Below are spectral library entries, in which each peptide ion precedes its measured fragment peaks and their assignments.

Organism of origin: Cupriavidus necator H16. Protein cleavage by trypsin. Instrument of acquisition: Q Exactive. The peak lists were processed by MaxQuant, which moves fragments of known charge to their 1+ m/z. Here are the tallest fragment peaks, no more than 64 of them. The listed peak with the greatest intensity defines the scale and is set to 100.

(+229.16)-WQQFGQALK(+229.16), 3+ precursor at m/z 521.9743
101.072 21 imm Q
102.056 12
110.072 80
120.082 88 imm F
136.077 71
143.119 11
158.093 7
159.093 16 imm W
173.151 17
175.120 32
183.114 7
186.088 8
186.154 9
193.098 13
201.124 35
215.140 7
229.120 11
230.171 100 intact tag
243.135 9
251.149 6
312.179 9
315.261 13
343.256 36
358.163 8
376.277 89 y_1+
416.252 18 b_1+
447.314 11
449.238 7
456.340 23
489.361 45 y_2+
490.325 7
516.316 11 a_2+
520.277 11
525.363 11
543.290 7
543.372 6 y_3-NH3+
544.310 44 b_2+
560.398 30 y_3+
561.338 17
602.337 12
644.371 10 a_3+
649.318 17
657.415 12
672.368 40 b_3+
701.442 12
715.376 7
745.482 7 y_5+
762.402 16
770.500 8
819.438 7 b_4+
861.470 8
876.459 8 b_5+
906.491 23
1019.576 26
1042.685 10
1042.763 14
1087.746 6
1132.660 19
1253.801 9
1407.926 40
1501.764 11
1518.774 6
1562.043 51
1563.840 8
Conf.: 0.99

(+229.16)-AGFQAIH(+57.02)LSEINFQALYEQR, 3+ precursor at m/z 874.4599
101.072 7 imm Q
102.056 5 imm E
110.072 10 imm H
120.082 23 imm F
136.077 18 imm Y
141.103 5
143.119 6
155.083 5
167.094 100
169.134 7
173.151 5
175.120 29 y_1+
197.130 5
200.141 16 int(IN-CO)
228.135 11 int(IN)
230.172 43 intact tag
301.209 6 b_1+
303.179 17 y_2+
308.174 9 int(IH(+57.02))
317.184 6
376.278 24
390.211 12 y_6++
473.330 8
477.330 5
505.299 7 b_3+
595.284 5 y_4+
633.359 19 b_4+
660.431 10
676.397 6 a_5+
704.395 54 b_5+
779.407 9 y_6+
789.483 9 a_6+
817.479 50 b_6+
857.962 6 b_13++
868.794 5 precursor-NH3+++
967.570 5
983.565 9 a_7+
1003.587 44
1011.562 64 b_7+
1054.532 11 y_8+
1097.503 13
1124.648 17 b_8+
1166.653 15
1168.577 21 y_9+
1193.667 8 b_9-H2O+
1211.678 16 b_9+
1279.735 9
1281.661 13 y_10+
1312.725 7 a_10+
1322.711 14 b_10-H2O+
1336.751 11
1340.721 24 b_10+
1453.806 8 b_11+
1465.800 34
1497.735 27 y_12+
1567.849 18 b_12+
1610.831 14 y_13+
1747.396 6
1804.900 11 y_14+
1842.968 8 b_14+
1914.002 7 b_15+
2029.004 10
2215.077 8
2620.379 23
Conf.: 0.90

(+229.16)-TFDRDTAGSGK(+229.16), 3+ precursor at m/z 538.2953
101.072 11
102.056 5
110.072 8
112.088 18 imm R-NH3
115.088 6
120.082 7 imm F
136.077 13
143.119 13
145.062 14
145.098 5
147.114 4
158.094 12
167.057 8
173.151 15
175.120 21
186.154 12
216.099 6
230.172 100 intact tag
258.147 48
268.128 8
274.189 5
286.141 10
299.063 17
301.060 8
331.220 9 b_1+
355.163 5
376.278 49 y_1+
433.299 12 y_2+
447.315 8
478.289 5 b_2+
491.304 9
520.332 8 y_3+
558.345 9
562.342 13
573.378 7
574.378 14
577.353 18 y_4+
587.337 5
593.315 14 b_3+
617.421 4
633.379 9
648.390 8 y_5+
704.413 6
749.438 5 y_6+
786.462 5
791.449 11
847.417 13 b_5-NH3+
864.446 6 b_5+
864.455 7
920.565 20
920.665 5
939.602 5
961.587 22
1020.568 10 y_8+
1075.689 58
1075.785 18
1255.618 7
1383.710 5
1413.726 4
1440.736 11
1454.746 10
1457.756 40
1568.852 4
1612.880 40 precursor+
Conf.: 0.99

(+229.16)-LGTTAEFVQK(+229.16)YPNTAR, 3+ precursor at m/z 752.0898
101.072 4 imm Q
102.056 3 imm E
110.072 4
112.088 4 imm R-NH3
120.082 10 imm F
136.076 8 imm Y
143.119 3
145.098 4
155.127 3
158.093 7 y_1-NH3+
173.093 5
173.151 7
175.120 19 y_1+
176.160 2
186.154 5
212.104 3
230.171 53 intact tag
246.157 3 y_2+
247.198 3
273.215 3
301.209 3
301.245 3
315.261 11 a_1+
343.256 10 b_1+
376.277 13
400.277 3 b_2+
414.330 3
433.299 6
473.331 4 a_3+
501.325 3 b_3+
520.331 2
541.276 3 y_5-NH3+
546.384 3
557.349 5
558.302 8 y_5+
602.374 4 b_4+
658.448 5
673.412 3 b_5+
687.388 2
689.405 8
715.472 4
721.363 4 y_6+
785.461 6
802.454 11 b_6+
949.522 8 b_7+
1078.622 3 y_7+
1206.676 3 y_8+
1305.750 2 y_9+
1348.698 4
1375.772 3
1439.764 4
1452.819 6 y_10+
1485.796 3
1533.915 6 b_10+
1668.977 3 a_11+
1696.968 5 b_11+
1912.020 9 y_15+
1946.006 3
2025.105 5
2082.120 9
2100.150 42
2210.242 6
2236.255 7
2254.266 100 precursor+
Conf.: 0.99